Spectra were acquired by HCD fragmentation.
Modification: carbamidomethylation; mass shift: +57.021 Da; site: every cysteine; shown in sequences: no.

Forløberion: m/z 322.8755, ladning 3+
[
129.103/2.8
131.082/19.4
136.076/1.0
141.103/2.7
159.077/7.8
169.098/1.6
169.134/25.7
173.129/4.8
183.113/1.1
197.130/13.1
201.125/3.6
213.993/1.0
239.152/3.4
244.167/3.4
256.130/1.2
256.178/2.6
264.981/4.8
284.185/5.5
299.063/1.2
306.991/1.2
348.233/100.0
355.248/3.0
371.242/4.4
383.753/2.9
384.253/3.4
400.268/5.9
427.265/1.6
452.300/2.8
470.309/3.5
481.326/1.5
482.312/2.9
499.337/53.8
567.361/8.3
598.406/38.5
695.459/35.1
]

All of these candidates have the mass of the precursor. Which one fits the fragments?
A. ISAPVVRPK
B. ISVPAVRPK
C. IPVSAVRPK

(A)
How many b and y ions does each candidate match? 9 for A, 7 for B and 5 for C.

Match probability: 0.99
Interpreted peaks:
y1-H2O	129.103
internal-SA-CO	131.082
internal-AP-CO	141.103
internal-SA	159.077
internal-AP	169.098
internal-PV-CO	169.134
a2	173.129
b2-H2O	183.113
internal-PV	197.130
b2	201.125
y2	244.167
internal-SAP	256.130
internal-VR	256.178
y6++	348.233
internal-VVR	355.248
y7++	383.753
y3	400.268
y8++	427.265
internal-PVVR	452.300
y4-H2O	481.326
y4-NH3	482.312
y4	499.337
y5	598.406
y6	695.459